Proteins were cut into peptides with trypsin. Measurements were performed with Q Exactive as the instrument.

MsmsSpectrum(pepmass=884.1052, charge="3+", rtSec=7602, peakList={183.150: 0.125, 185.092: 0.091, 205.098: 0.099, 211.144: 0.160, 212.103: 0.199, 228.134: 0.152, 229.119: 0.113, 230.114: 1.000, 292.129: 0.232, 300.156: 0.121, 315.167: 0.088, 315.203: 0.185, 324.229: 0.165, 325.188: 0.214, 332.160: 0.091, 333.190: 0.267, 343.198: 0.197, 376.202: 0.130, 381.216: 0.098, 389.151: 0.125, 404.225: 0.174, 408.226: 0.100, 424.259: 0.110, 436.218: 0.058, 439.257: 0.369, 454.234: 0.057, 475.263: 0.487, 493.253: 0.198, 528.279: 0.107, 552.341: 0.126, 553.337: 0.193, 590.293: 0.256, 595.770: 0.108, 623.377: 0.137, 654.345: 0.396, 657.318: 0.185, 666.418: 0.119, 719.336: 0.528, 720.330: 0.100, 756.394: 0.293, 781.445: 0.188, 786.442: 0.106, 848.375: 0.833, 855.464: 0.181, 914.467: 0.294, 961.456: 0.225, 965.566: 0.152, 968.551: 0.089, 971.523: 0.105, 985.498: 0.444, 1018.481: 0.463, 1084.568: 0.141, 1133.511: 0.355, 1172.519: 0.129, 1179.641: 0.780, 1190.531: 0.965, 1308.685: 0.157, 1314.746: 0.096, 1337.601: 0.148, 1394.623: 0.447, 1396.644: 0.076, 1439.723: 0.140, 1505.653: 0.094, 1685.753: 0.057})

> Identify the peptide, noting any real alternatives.
TGALPLIDLAYQGFGDGLEEDAAGTR
ID confidence: 0.99
Not ruled out: n/a

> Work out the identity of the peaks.
183.150 [int LP-CO], 205.098 [int GF], 211.144 [int LP], 212.103 [b3-H2O], 229.119 [int ID], 230.114 [b3], 292.129 [int YQ], 300.156 [int DLA], 315.203 [a4], 324.229 [int LPL], 325.188 [b4-H2O], 333.190 [y3], 343.198 [b4], 404.225 [y4], 439.257 [int PLID], 475.263 [y5], 552.341 [int PLIDL], 553.337 [b6], 590.293 [y6], 595.770 [y12^2], 623.377 [int PLIDLA], 666.418 [b7], 719.336 [y7], 781.445 [b8], 848.375 [y8], 961.456 [y9], 965.566 [b10], 1018.481 [y10], 1133.511 [y11], 1172.519 [y12-H2O], 1190.531 [y12], 1337.601 [y13], 1394.623 [y14], 1505.653 [y15-NH3], 1685.753 [y16]
Likely co-fragmented peptide: TPALGDVPYAVQMEPNLVVEFYAK, charge 3, m/z 884.45; its peaks: 381.216 [y3], 528.279 [y4], 654.345 [b7], 756.394 [y6], 855.464 [y7], 914.467 [b9], 968.551 [y8], 985.498 [b10], 1084.568 [b11], 1179.641 [y10], 1308.685 [y11], 1439.723 [y12]